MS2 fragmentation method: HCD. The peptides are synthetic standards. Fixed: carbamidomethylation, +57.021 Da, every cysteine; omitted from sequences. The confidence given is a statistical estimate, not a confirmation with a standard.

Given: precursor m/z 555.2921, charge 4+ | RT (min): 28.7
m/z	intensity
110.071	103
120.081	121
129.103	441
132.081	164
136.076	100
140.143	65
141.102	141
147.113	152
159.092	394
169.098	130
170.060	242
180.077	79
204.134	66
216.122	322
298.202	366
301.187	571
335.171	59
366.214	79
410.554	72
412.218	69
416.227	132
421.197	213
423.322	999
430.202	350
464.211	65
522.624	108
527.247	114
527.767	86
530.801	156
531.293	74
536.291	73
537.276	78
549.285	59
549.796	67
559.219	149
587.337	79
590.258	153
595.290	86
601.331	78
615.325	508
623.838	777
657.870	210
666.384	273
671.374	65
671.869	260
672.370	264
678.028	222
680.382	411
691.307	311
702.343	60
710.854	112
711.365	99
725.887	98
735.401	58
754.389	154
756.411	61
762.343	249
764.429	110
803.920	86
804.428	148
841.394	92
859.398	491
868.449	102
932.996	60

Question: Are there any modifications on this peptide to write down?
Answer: Nope.

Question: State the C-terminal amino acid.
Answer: Lysine, K.

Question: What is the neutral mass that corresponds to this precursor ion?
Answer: Taking the proton mass 1.00728 off the m/z and then multiplying by 4 gives 2217.139 Da.

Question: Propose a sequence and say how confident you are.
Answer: WPAKEVGPRPQIPATCEPGK, 0.99

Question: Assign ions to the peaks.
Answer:
* 147.113 = y1+
* 204.134 = y2+
* 301.187 = y3+
* 590.258 = y5+
* 691.307 = y6+
* 762.343 = y7+
* 859.398 = y8+
* 430.202 = y8++
* 725.887 = y13++
* 754.389 = y14++
* 803.920 = y15++
* 536.291 = y15+++
* 868.449 = y16++
* 678.028 = y19+++
* 623.838 = b11++
* 416.227 = b11+++
* 680.382 = b12++
* 764.429 = b14++
* 129.103 = y1-H2O+
* 412.218 = y4-H2O+
* 841.394 = y8-H2O+
* 421.197 = y8-H2O++
* 595.290 = b5-NH3+
* 615.325 = b11-NH3++
* 671.374 = b12-H2O++
* 671.869 = b12-NH3++
* 141.102 = internal PA-CO
* 169.098 = internal PA
* 559.219 = internal PATCE
* 159.092 = imm(W)
* 672.370 = b12-NH3++ iso1
* 804.428 = y15++ iso1

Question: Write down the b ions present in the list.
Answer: b11, b12 and b14.

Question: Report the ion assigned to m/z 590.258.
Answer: At m/z 590.258 the ion is y5+, which denotes the last 5 residues (CEPGK), charge 1+.

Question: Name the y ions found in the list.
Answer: y1, y2, y3, y5, y6, y7, y8, y13, y14, y15, y16 and y19.